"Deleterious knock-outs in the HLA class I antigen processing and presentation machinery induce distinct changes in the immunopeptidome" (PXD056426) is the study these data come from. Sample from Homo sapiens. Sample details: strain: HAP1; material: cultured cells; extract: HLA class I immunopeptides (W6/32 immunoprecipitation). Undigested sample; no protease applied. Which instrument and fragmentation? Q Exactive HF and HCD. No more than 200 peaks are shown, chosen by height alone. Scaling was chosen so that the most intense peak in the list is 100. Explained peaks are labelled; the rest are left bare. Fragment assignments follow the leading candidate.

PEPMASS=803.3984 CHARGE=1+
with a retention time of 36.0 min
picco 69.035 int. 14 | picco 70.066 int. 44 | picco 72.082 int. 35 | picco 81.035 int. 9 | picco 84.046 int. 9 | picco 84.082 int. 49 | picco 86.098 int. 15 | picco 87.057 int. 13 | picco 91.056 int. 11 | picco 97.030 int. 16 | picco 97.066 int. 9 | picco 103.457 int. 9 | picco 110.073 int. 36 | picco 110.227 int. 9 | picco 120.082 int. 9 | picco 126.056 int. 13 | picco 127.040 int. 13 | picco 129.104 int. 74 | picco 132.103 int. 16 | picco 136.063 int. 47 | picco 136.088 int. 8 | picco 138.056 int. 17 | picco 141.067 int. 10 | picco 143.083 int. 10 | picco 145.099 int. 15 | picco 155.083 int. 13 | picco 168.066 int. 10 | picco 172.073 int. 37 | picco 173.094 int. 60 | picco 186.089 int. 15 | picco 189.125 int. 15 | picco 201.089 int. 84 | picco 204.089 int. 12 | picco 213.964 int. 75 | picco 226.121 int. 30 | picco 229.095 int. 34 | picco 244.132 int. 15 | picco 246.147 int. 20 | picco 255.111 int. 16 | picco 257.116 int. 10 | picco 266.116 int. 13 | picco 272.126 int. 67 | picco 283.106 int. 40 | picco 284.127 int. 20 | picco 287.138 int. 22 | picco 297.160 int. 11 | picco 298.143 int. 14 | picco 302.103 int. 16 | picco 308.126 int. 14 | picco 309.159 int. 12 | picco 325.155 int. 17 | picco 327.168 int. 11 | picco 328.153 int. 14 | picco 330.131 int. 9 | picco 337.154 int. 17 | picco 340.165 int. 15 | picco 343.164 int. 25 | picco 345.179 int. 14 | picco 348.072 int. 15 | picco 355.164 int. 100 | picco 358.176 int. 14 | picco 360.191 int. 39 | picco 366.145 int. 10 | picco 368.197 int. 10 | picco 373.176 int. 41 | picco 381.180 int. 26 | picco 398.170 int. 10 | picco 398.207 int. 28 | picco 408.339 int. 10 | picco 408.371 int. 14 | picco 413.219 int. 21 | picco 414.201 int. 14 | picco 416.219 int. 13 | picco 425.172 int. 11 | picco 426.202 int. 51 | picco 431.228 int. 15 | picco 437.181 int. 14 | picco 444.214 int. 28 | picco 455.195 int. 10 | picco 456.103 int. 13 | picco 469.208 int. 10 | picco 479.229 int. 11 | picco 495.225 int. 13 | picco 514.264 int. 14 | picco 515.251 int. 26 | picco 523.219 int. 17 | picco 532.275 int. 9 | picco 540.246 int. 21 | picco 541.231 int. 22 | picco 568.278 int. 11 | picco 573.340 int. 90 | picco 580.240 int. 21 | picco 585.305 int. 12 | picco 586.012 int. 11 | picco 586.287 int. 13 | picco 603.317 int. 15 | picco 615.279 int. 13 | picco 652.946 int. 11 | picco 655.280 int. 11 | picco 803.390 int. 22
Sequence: unidentified
Measured neutral mass: 802.391 Da